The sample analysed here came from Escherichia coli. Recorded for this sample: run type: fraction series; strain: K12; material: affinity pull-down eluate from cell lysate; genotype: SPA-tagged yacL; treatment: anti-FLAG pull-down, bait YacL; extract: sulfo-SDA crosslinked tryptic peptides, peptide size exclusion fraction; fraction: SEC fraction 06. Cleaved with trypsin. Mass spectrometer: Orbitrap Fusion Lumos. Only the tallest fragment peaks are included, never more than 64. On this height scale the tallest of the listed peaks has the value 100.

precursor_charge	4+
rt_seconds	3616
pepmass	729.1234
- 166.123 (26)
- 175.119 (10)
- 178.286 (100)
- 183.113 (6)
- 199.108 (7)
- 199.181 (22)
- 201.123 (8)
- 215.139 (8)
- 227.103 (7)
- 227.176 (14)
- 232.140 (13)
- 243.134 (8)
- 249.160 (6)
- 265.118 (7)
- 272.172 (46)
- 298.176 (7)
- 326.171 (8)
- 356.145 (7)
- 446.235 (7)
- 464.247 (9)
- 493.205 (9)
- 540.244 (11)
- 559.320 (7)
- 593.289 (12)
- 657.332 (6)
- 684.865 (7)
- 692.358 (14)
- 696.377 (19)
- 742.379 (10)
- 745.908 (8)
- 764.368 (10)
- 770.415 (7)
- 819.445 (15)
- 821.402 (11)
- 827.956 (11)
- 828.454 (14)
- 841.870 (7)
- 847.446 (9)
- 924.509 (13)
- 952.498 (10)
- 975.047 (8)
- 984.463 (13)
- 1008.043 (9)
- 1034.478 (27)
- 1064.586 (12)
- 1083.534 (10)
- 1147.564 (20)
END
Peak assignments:
175.12 y(1)
464.25 y(4)
593.29 y(5)
692.36 y(6)
821.40 y(7)
984.46 y(8)
1083.53 y(9)
243.13 b(2)
1034.48 b(8)
1147.56 b(9)
446.24 y(4)-H2O
215.14 a(2)
298.18 internal PTV
Likeliest peptide: LEREYDLDLITTAPTVVYEVETTSR (prob. 90%)
Precursor mass error: -0.3 ppm
Bond coverage: 10 of 24
Organism: Escherichia coli
Neutral mass: 2912.464 Da